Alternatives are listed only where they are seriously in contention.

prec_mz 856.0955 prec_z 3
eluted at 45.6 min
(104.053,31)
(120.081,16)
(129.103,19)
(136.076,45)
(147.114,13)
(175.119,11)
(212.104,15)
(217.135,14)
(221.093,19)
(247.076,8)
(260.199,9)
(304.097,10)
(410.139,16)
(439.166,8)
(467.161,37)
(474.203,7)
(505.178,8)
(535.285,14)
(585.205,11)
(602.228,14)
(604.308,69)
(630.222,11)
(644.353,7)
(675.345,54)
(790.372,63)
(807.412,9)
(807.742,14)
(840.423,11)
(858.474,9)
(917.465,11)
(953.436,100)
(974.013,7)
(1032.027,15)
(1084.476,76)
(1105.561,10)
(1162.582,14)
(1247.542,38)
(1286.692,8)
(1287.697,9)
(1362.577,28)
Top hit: FPNFDLSDESKPLHVHAENELK
Certainty: toss-up, 60%
Peak assignments:
y1-H2O: 129.10
Imm-F: 120.08
a2: 217.14
y1: 147.11
y7: 840.42
y11 13C: 1287.70
y14-NH3²⁺: 807.41
y2: 260.20
y11: 1286.69

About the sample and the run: This sample is of Saccharomyces cerevisiae origin. Recorded for this sample: material: mitochondria; genotype: fmp40 deletion; method: Orbitrap Exploris 480, DDA positive mode. The protease used was trypsin. The spectra were recorded with HCD fragmentation.